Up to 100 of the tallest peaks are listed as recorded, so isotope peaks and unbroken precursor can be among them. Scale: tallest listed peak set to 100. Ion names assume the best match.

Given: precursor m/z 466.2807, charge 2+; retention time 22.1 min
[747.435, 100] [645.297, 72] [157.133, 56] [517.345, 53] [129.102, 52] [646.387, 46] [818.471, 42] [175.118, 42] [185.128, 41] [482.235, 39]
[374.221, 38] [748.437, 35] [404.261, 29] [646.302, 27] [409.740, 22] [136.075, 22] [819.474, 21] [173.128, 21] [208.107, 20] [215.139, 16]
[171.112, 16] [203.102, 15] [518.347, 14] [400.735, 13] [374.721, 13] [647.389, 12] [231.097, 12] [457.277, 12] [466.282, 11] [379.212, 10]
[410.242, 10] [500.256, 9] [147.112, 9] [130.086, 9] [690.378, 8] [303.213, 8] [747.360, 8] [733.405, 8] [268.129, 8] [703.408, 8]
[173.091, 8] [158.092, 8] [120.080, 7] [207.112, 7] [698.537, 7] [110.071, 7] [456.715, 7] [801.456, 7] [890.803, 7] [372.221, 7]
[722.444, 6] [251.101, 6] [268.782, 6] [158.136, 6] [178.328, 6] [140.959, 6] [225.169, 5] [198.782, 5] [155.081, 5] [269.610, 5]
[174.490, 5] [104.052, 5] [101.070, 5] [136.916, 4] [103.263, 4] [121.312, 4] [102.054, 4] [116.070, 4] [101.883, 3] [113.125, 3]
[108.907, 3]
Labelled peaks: y1 +R 175.12; y2 +K 303.21; y3 +T 404.26; y4 +L 517.35; y5 +E 646.39; y6 +T 747.44; y6++ 374.22; y7 +A 818.47; y7++ 409.74; b2 +LA 185.13; y1-NH3 158.09; y7-H2O++ 400.74; a2 157.13; precursor-H2O++ 457.28; precursor++ 466.28; int AT-H2O 155.08; int AT 173.09; int TE-CO 203.10; int LT 215.14; int TE 231.10; E immonium 102.05; a2 isotope 158.14; y6++ isotope 374.72; y7++ isotope 410.24; y4 isotope 518.35; y5 isotope 647.39; y6 isotope 748.44; y7 isotope 819.47
Sequence: LATELTKR
Probability: 0.99
Modifications: none
Explained intensity: 59%
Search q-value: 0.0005
Source protein: Large ribosomal subunit protein uL29 (rpmC, A5FMZ2)
Organism: Flavobacterium johnsoniae
Order taken from the database: none

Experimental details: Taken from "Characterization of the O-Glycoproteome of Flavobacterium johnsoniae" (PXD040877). Taxon: Flavobacterium johnsoniae UW101. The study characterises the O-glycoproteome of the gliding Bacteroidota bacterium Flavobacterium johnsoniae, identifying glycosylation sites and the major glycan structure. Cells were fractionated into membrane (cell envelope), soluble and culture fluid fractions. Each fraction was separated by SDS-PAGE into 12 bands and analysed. Recorded for this sample: strain: UW101; extract: SDS-PAGE gel bands, trypsin digest. The proteins had been digested by trypsin. Spectrometer: Orbitrap Fusion Lumos.